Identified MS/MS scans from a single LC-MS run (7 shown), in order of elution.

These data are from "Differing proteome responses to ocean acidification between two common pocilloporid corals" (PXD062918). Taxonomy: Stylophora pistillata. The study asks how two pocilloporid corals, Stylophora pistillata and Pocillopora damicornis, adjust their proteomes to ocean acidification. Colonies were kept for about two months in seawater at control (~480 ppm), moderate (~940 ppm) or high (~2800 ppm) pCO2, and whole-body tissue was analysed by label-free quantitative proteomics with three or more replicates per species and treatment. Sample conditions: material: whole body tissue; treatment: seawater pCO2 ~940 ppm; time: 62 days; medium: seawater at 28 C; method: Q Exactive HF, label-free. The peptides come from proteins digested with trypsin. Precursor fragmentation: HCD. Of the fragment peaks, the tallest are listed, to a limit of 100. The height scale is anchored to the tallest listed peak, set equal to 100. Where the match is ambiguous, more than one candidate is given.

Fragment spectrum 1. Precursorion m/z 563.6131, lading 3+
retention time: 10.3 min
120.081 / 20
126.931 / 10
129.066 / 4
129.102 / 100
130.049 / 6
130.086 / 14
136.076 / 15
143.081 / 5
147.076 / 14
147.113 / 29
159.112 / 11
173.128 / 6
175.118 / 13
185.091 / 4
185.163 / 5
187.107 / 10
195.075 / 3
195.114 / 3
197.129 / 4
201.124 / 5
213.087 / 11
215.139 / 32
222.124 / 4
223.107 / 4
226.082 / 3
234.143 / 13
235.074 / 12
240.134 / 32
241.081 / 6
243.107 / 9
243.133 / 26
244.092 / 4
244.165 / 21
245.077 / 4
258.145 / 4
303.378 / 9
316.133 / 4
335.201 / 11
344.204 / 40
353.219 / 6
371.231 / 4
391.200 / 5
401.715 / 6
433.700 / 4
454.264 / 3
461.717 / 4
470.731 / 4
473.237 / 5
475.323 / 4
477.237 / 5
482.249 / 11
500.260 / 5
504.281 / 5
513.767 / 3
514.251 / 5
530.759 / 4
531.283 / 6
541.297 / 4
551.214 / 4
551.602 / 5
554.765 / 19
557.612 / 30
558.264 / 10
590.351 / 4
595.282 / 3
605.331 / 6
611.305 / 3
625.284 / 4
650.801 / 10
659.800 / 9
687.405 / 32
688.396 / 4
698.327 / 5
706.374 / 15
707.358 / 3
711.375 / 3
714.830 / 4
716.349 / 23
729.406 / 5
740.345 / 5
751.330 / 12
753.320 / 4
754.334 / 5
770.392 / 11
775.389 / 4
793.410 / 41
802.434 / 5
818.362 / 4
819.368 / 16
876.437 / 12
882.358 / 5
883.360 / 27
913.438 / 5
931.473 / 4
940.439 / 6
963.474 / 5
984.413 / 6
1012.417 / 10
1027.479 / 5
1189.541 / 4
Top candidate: EKIEEEEDPDKLSK
Chance of being right: 99%
Other candidates: none
Marked peaks:
* 129.102 = y1-H2O
* 344.204 = y6²⁺
* 687.405 = y6
* 240.134 = b2-H2O
* 557.612 = precursor-H2O³⁺
* 147.113 = y1
* 716.349 = y12²⁺
* 130.086 = y1-NH3
* 234.143 = y2
* 335.201 = y6-H2O²⁺
* 650.801 = y11-H2O²⁺
* 659.800 = y11²⁺
* 984.413 = b8-H2O
* 401.715 = y7²⁺
* 353.219 = b3-H2O
* 802.434 = y7
* 740.345 = b6-H2O
* 1189.541 = y10
* 258.145 = b2
* 541.297 = internal-PDKLS
* 371.231 = b3
* 475.323 = y4
* 590.351 = y5
* 530.759 = y9²⁺
* 931.473 = y8
* 611.305 = b5-H2O
* 454.264 = internal-PDKL
* 595.282 = y10²⁺
Probably co-isolated: VSM[Oxidation]STTLM[Oxidation]PK/2 at m/z 563.78, with b2 187.107, y2 244.165, y3 391.200, y4 504.281, y5 605.331, y7 793.410, y9 1027.479

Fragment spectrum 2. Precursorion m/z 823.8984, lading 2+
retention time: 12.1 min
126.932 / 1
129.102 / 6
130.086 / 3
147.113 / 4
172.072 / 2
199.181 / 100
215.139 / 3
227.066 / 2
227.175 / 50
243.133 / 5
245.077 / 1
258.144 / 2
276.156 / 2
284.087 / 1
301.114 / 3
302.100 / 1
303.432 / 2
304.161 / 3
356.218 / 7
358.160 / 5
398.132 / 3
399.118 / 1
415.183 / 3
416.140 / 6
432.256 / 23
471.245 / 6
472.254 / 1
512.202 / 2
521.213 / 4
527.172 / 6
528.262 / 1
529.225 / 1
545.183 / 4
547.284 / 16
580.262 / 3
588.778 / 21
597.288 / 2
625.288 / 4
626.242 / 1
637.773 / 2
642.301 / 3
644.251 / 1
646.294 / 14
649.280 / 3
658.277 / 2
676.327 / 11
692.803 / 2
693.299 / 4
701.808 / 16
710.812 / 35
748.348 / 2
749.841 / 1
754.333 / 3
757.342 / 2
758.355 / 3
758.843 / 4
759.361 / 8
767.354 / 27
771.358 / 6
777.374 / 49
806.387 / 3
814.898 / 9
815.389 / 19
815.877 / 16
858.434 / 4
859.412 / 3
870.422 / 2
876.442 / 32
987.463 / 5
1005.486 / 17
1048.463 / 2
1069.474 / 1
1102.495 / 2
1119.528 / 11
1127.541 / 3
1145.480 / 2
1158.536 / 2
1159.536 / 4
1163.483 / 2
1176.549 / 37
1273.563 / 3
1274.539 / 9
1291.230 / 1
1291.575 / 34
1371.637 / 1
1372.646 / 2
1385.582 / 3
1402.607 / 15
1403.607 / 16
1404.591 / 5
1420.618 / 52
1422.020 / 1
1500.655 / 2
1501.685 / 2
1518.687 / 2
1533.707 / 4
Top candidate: IIEDGNEVTEDREK
Chance of being right: 99%
Other candidates: none
Marked peaks:
* 199.181 = a2
* 1420.618 = y12
* 227.175 = b2
* 777.374 = y6
* 1176.549 = y10
* 710.812 = y12²⁺
* 1291.575 = y11
* 876.442 = y7
* 767.354 = y13²⁺
* 432.256 = y3
* 588.778 = y10²⁺
* 815.389 = precursor-NH3²⁺
* 1005.486 = y8
* 701.808 = y12-H2O²⁺
* 1403.607 = y12-H2O isotope
* 547.284 = y4
* 1402.607 = y12-H2O
* 646.294 = y11²⁺
* 676.327 = y5
* 1119.528 = y9
* 814.898 = precursor-H2O²⁺
* 1274.539 = y11-NH3
* 759.361 = y6-H2O
* 356.218 = b3
* 471.245 = b4
* 771.358 = b7
* 416.140 = internal-EDGN
* 129.102 = y1-H2O
* 243.133 = internal-IE
* 358.160 = internal-IED
* 147.113 = y1
* 758.843 = y13-NH3²⁺
* 1533.707 = y13
* 858.434 = y7-H2O
* 625.288 = b6-NH3
* 130.086 = y1-NH3
* 301.114 = internal-GNE
* 215.139 = internal-IE-CO
* 859.412 = y7-NH3
* 758.355 = y13-H2O²⁺
* 415.183 = internal-IEDG
* 1273.563 = y11-H2O
* 580.262 = y10-NH3²⁺
* 1102.495 = y9-NH3
* 258.144 = y2-H2O
* 1158.536 = y10-H2O
* 870.422 = b8
* 276.156 = y2
* 172.072 = internal-GN
* 227.066 = internal-ED-H2O
* 637.773 = y11-NH3²⁺
* 245.077 = internal-ED
* 1371.637 = b12
* 302.100 = internal-EDG
* 528.262 = b5
* 284.087 = internal-EDG-H2O

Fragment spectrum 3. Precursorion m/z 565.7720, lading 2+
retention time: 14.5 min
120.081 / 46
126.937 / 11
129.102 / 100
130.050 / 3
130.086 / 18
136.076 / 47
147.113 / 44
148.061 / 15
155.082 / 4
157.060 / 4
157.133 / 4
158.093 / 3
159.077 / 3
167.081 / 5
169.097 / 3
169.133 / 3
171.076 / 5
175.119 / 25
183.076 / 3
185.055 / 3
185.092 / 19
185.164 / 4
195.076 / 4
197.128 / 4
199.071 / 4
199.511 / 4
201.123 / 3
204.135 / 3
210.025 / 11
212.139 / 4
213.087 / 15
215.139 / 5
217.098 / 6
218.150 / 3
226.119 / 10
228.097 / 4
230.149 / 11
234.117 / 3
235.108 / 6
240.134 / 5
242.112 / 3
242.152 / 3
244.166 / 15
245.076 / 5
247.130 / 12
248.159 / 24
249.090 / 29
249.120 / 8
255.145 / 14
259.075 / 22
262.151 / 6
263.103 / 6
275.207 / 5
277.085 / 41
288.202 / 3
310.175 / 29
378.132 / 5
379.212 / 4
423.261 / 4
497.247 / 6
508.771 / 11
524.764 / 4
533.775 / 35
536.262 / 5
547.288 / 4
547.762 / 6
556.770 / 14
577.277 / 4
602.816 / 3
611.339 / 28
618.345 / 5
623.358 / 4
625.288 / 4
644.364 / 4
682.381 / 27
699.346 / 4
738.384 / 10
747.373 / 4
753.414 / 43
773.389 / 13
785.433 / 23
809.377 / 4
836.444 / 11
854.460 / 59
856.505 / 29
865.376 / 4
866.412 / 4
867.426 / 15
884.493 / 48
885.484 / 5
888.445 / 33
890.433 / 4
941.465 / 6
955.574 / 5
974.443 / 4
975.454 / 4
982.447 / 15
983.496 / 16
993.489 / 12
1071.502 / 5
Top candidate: M[Oxidation]ETAASTLYK
Chance of being right: 99%
Other candidates: none
Marked peaks:
* 129.102 = y1-H2O
* 854.460 = y8
* 136.076 = Y immonium
* 147.113 = y1
* 753.414 = y7
* 277.085 = b2
* 533.775 = precursor-CH4SO²⁺
* 249.090 = a2
* 310.175 = y2
* 611.339 = y5
* 682.381 = y6
* 259.075 = b2-H2O
* 130.086 = y1-NH3
* 983.496 = y9
* 213.087 = b2-CH4SO
* 556.770 = precursor-H2O²⁺
* 836.444 = y8-H2O
* 378.132 = b3
* 423.261 = y3

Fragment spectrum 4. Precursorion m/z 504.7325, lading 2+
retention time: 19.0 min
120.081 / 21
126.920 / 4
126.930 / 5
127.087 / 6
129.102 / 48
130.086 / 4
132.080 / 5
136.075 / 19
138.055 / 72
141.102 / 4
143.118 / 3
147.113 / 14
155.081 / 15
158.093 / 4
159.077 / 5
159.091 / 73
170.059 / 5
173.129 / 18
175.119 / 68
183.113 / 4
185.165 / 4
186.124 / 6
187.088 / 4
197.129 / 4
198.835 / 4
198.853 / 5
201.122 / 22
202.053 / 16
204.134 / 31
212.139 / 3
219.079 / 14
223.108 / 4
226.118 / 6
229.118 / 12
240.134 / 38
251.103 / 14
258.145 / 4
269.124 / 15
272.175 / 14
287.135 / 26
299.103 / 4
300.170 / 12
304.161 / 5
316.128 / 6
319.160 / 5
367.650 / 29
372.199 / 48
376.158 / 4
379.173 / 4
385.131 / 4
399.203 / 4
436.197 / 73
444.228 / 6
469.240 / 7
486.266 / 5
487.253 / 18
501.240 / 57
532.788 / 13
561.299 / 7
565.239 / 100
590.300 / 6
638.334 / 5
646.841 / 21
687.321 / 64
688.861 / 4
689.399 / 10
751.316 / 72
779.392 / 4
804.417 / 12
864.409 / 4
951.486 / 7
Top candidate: GSLWEGGM[Oxidation]R
Chance of being right: 99%
Other candidates: none
Marked peaks:
* 565.239 = y5
* 436.197 = y4
* 159.091 = W immonium
* 751.316 = y6
* 175.119 = y1
* 687.321 = b7
* 501.240 = y5-CH4SO
* 372.199 = y4-CH4SO
* 240.134 = b3-H2O
* 367.650 = y6-NH3²⁺
* 201.122 = internal-SL
* 173.129 = internal-SL-CO
* 272.175 = internal-LW-CO
* 300.170 = internal-LW
* 444.228 = b4
* 316.128 = internal-WE
* 376.158 = y6²⁺
* 379.173 = y3
* 158.093 = y1-NH3
* 864.409 = y7
* 258.145 = b3
* 183.113 = internal-SL-H2O

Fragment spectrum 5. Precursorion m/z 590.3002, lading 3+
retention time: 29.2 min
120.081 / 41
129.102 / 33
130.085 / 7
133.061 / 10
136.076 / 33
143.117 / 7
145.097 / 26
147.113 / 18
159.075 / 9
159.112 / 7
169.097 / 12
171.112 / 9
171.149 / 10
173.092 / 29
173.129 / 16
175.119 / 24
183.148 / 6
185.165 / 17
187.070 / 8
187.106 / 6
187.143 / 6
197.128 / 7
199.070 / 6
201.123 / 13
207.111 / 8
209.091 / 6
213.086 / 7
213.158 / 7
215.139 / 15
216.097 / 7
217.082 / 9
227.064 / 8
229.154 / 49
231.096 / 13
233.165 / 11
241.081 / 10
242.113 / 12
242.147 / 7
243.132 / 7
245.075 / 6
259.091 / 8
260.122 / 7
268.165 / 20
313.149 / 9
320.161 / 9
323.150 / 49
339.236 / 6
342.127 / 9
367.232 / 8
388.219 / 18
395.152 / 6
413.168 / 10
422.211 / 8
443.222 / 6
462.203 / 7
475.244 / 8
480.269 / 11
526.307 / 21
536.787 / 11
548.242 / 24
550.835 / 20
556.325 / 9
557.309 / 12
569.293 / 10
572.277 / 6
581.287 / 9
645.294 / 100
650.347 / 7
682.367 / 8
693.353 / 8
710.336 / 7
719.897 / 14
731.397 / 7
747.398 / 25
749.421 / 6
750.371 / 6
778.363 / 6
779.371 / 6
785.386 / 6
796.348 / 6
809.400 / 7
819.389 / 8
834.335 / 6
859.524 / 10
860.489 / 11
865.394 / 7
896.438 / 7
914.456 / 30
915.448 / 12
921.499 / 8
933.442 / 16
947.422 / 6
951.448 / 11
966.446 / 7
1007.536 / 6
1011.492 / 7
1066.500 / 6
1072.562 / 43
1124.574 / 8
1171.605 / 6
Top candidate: SGANIKIDDPLPGSNDR
Chance of being right: 90%
Other candidates: none
Marked peaks:
* 645.294 = y6
* 323.150 = y6²⁺
* 914.456 = b9
* 175.119 = y1
* 548.242 = y5
* 268.165 = internal-LPG
* 242.113 = internal-PGS
* 1124.574 = b11
* 216.097 = b3
* 1011.492 = b10
* 896.438 = b9-H2O
* 443.222 = b5

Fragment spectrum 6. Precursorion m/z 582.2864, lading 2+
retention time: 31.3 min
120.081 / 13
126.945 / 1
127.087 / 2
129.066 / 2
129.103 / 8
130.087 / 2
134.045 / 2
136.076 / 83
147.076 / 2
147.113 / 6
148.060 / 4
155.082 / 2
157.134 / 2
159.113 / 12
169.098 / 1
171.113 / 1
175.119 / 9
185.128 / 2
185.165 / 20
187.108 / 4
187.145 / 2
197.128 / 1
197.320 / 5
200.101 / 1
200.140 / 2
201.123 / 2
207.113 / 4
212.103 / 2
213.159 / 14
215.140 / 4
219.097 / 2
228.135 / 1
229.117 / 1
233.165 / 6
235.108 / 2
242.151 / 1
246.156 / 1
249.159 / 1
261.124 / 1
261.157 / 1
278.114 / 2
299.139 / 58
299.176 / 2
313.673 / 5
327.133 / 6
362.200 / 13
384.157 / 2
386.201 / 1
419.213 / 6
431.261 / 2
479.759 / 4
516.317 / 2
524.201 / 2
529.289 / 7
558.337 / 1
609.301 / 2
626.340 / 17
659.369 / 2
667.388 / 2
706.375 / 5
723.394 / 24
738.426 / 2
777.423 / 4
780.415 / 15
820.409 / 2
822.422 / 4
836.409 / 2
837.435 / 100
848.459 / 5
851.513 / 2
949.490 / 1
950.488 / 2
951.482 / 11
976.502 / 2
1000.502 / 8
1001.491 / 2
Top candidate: YYGGPPPWAR
Chance of being right: 99%
Other candidates: none
Marked peaks:
* 837.435 = y8
* 136.076 = Y immonium
* 299.139 = a2
* 723.394 = y6
* 626.340 = y5
* 780.415 = y7
* 362.200 = y6²⁺
* 175.119 = y1
* 1000.502 = y9
* 529.289 = y4
* 327.133 = b2
* 313.673 = y5²⁺
* 278.114 = internal-YGG
* 212.103 = internal-GGP
* 384.157 = b3
* 820.409 = y8-NH3
* 127.087 = internal-GP-CO
* 155.082 = internal-GP
* 246.156 = y2

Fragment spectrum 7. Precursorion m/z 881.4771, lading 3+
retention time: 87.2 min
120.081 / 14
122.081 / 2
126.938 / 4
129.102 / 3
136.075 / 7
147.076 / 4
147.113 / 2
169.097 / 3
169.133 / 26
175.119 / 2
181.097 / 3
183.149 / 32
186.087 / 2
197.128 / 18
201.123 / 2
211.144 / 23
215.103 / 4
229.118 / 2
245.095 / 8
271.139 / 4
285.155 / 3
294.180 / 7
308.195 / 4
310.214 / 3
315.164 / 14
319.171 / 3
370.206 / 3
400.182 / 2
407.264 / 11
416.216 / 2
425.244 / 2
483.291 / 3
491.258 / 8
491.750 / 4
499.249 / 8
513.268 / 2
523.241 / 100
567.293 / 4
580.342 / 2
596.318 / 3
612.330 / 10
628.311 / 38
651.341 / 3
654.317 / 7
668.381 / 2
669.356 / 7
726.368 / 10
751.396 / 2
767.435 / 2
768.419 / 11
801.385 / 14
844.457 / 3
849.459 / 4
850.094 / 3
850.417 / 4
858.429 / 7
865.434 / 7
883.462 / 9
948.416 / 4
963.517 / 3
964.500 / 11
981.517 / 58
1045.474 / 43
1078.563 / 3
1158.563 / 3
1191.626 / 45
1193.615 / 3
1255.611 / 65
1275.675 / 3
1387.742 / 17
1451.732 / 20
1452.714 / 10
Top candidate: VDVGQIGVNVPIPVPLPM[Oxidation]FSFTGSR
Chance of being right: 90%
Other candidates: none
Marked peaks:
* 523.241 = y9²⁺
* 1255.611 = y11
* 1045.474 = y9
* 628.311 = y11²⁺
* 183.149 = internal-PI-CO
* 169.133 = internal-VP-CO
* 211.144 = internal-PI
* 1451.732 = y13
* 197.128 = internal-VP
* 1387.742 = y13-CH4SO
* 120.081 = F immonium
* 801.385 = y7
* 407.264 = internal-VPIP
* 964.500 = b10-NH3
* 768.419 = b8
* 726.368 = y13²⁺
* 612.330 = b6
* 245.095 = internal-PM[Oxidation]
* 499.249 = b5
* 669.356 = b7
* 654.317 = y6
* 294.180 = internal-PVP
* 865.434 = b9-NH3
* 308.195 = internal-PIP
* 271.139 = internal-GVN
* 567.293 = y5
* 948.416 = y8
* 215.103 = b2
* 310.214 = internal-VPI
* 285.155 = internal-VGQ
* 963.517 = b10-H2O
* 651.341 = b7-H2O
* 1158.563 = y10
* 370.206 = internal-GVNV
* 319.171 = y3
* 751.396 = b8-NH3
* 400.182 = internal-DVGQ
* 175.119 = y1
* 186.087 = internal-GQ